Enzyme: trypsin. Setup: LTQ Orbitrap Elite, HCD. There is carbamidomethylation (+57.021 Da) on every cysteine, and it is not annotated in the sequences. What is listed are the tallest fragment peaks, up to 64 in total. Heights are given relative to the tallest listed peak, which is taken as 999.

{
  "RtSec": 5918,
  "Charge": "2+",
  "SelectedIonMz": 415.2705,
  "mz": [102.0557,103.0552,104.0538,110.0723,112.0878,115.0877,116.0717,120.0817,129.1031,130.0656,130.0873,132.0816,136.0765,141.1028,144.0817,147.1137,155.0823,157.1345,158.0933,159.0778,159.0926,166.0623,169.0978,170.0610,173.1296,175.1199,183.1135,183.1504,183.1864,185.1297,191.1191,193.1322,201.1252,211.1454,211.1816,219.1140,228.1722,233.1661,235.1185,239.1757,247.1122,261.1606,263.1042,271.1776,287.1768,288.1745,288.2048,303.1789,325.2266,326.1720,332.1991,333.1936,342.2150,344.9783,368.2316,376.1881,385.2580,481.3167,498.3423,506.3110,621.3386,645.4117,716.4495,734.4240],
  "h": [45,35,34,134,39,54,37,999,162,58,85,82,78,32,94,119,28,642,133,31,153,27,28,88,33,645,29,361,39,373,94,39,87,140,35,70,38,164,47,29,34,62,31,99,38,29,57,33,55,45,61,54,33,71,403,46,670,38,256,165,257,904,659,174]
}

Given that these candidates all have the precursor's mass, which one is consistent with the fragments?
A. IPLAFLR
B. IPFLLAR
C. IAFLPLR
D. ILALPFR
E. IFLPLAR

Candidate C. Compare the matched b and y ions: 5 for A, 3 for B, 8 for C, 2 for D and 3 for E.

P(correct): 99%
Ion assignments: 112.0878 [imm. R-NH3], 120.0817 [imm. F], 157.1345 [a2], 158.0933 [y1-NH3], 175.1199 [y1], 183.1504 [int. LP-CO], 185.1297 [b2], 191.1191 [int. AF-CO], 211.1454 [int. LP], 219.1140 [int. AF], 233.1661 [int. FL-CO], 261.1606 [int. FL], 271.1776 [y2-NH3], 288.2048 [y2], 332.1991 [b3], 368.2316 [y3-NH3], 385.2580 [y3], 481.3167 [y4-NH3], 498.3423 [y4], 645.4117 [y5], 716.4495 [y6]